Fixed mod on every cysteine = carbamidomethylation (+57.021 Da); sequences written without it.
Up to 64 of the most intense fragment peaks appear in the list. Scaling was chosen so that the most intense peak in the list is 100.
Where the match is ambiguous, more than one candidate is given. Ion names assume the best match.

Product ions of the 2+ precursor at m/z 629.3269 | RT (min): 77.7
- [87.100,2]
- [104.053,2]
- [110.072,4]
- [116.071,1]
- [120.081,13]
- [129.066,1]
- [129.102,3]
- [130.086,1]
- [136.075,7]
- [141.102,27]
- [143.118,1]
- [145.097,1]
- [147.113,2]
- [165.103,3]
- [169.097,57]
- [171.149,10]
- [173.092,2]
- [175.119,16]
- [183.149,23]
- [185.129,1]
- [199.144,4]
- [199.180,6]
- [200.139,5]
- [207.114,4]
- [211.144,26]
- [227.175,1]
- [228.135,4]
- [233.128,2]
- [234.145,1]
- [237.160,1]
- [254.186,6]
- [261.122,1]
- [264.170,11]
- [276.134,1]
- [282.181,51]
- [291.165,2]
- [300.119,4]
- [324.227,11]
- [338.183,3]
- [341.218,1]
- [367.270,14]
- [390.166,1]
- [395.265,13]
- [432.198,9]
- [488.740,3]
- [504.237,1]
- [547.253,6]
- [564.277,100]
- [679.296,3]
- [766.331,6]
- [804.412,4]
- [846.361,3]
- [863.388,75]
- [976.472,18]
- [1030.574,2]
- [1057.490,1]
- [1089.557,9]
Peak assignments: 136.075 [Y immonium], 141.102 [a2], 169.097 [b2], 175.119 [y1], 183.149 [int(PI-CO)], 199.180 [int(IL-CO)], 211.144 [int(PI)], 227.175 [int(IL)], 233.128 [int(PY-CO)], 254.186 [a3], 261.122 [int(PY)], 264.170 [b3-H2O], 282.181 [b3], 300.119 [int(PSD)], 324.227 [int(PIL)], 367.270 [a4], 390.166 [int(PYE)], 395.265 [b4], 432.198 [y7(2+)], 488.740 [y8(2+)], 547.253 [y4-NH3], 564.277 [y4], 766.331 [y6], 846.361 [y7-NH3], 863.388 [y7], 976.472 [y8], 1089.557 [y9]
Possible sequences:
1. APILPSDPYER, 99%
Modifications: none
Share of listed intensity explained: 85%
Bond coverage: 6 of 10
Measured neutral mass: 1256.639 Da
Order not shown by the fragments: A1-P2, S6-D7, P8-E10

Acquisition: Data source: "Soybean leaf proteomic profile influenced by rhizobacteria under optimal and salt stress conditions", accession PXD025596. Taxon: Glycine max. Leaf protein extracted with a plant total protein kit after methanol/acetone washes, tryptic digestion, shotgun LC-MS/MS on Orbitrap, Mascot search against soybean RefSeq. The sample: material: leaf; setting: growth chamber, vermiculite; time: 28 days after planting. Proteins were proteolysed with trypsin. Instrument used: Q Exactive HF.